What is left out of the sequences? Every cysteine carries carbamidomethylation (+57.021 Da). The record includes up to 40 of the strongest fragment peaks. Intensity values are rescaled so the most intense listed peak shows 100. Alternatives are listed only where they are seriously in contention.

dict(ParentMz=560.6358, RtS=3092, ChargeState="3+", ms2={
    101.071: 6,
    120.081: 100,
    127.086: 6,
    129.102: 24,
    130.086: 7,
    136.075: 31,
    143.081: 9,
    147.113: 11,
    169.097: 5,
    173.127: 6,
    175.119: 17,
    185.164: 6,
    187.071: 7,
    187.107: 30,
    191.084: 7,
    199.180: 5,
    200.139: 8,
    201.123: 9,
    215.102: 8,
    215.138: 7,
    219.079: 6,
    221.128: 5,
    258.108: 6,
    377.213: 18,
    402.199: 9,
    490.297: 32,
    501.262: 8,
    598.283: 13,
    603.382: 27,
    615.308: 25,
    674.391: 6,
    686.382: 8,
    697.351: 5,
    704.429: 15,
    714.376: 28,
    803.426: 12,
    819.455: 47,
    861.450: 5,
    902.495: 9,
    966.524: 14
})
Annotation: 175.119 = y1, 377.213 = y3, 490.297 = y4, 603.382 = y5, 704.429 = y6, 819.455 = y7, 966.524 = y8, 402.199 = b4, 501.262 = b5, 615.308 = b6, 714.376 = b7, 861.450 = b8, 169.097 = b2-NH3, 598.283 = b6-NH3, 697.351 = b7-NH3, 686.382 = a7, 187.107 = internal-DV-CO, 215.102 = internal-DV, 215.138 = internal-TI, 120.081 = F immonium
Rank 1: KGTDVNVFN[+0.9840]TILTTR
Match probability: 99%
Modifications: deamidation on N9 | Formula: C73H122N20O25 | Calculated monoisotopic mass: 1678.8890 Da | Precursor error: -2.0 ppm | Explained intensity: 70% | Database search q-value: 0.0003 | Protein match: Annexin A1 (ANXA1, P04083) | Residues: 214-228 | Protein's organism: Homo sapiens | Order not fixed by the main ion series: K1-D4

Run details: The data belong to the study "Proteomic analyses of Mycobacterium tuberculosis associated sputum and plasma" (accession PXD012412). Species in the dataset: Mycobacterium tuberculosis and Homo sapiens. Digest: trypsin. Mass spectrometer: Q Exactive. Fragmentation method: HCD.